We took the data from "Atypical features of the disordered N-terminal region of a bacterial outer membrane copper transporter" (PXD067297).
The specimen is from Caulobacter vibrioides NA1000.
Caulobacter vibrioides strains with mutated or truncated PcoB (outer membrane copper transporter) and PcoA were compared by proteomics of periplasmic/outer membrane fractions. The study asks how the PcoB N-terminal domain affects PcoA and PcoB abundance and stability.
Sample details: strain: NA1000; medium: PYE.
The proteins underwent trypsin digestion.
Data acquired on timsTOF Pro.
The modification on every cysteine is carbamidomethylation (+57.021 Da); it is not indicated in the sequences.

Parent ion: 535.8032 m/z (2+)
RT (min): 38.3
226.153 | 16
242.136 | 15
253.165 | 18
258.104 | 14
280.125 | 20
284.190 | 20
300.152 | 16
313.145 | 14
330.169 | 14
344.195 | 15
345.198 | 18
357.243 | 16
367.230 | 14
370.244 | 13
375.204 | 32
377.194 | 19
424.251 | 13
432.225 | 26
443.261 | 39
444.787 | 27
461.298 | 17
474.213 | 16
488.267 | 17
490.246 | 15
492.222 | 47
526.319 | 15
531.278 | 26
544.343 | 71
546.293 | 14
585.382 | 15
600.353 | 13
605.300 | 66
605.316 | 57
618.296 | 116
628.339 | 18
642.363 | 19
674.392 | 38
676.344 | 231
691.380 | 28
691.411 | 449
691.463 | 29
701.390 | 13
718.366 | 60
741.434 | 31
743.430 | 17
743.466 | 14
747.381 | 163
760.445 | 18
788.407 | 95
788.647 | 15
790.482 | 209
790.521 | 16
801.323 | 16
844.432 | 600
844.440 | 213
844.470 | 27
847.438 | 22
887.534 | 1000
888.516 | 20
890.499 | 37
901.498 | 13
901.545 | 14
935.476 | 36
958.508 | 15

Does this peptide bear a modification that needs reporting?
No, none.

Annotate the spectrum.
377.194 [y3 +MAR] | 492.222 [y4 +D] | 605.300 [y5 +L] | 676.344 [y6 +A] | 747.381 [y7 +A] | 844.432 [y8 +P] | 474.213 [y4-H2O] | 300.152 [int. ALD]

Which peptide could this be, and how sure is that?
{"LLPAALDMAR": "99%"}

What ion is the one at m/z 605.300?
For m/z 605.300, the assignment is y5: the last 5 residues (LDMAR), charge 1+.

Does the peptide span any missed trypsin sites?
Count: 0.